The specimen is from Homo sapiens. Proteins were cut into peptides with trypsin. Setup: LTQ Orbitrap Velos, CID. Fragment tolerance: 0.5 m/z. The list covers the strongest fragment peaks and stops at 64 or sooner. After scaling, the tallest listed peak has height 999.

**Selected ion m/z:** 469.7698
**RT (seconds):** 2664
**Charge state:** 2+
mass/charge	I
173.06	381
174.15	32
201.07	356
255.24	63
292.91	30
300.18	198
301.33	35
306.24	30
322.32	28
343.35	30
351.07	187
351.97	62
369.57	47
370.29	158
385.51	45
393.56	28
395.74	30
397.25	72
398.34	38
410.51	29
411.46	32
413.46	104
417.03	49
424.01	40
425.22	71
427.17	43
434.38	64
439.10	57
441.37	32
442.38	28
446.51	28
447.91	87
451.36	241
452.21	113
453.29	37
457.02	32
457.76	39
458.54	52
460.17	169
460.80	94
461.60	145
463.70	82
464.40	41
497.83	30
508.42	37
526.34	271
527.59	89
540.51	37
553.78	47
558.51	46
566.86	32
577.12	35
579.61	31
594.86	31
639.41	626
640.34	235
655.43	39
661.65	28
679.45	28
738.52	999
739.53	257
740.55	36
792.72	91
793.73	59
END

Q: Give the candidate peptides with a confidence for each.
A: AEVLEHLK
ID confidence: 99%

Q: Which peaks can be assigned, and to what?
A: 173.06 is a2; 201.07 is b2; 300.18 is b3; 397.25 is y3; 460.80 is prec-H2O++; 461.60 is prec-NH3++; 526.34 is y4; 639.41 is y5; 640.34 is y5 isotope; 679.45 is b6; 738.52 is y6; 739.53 is y6 isotope